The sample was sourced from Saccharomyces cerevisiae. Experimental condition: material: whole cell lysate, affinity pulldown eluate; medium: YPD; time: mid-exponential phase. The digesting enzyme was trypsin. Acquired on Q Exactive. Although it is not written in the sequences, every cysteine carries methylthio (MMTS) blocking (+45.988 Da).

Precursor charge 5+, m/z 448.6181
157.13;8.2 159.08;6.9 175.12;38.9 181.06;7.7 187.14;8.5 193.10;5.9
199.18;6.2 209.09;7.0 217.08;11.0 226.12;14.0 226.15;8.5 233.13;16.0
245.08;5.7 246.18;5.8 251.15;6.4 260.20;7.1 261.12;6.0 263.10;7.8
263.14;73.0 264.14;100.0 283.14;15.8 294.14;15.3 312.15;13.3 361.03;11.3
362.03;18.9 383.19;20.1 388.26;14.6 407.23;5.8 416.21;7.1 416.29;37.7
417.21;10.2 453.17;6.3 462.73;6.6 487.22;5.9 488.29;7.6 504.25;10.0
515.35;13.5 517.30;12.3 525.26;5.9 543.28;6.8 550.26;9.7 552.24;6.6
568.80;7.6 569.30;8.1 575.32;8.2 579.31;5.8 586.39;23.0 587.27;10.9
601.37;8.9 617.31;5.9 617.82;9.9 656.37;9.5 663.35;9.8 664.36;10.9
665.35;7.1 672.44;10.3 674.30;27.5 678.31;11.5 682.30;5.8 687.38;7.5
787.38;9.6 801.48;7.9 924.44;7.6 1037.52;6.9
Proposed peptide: DKPYFDAEHVIHISHGW(+31.99)R - 0.40; else anything else - 0.60
Measured neutral mass: 2238.054 Da
Fragment assignments:
y1: 175.12
y4: 587.27
y4(2+): 294.14
y5: 674.30
y6: 787.38
y7: 924.44
y7(2+): 462.73
y8: 1037.52
y9(2+): 568.80
b4: 504.25
b9(2+): 552.24
b2-H2O: 226.12
b4-NH3: 487.22
DAEH internal: 453.17
y9(2+) 13C: 569.30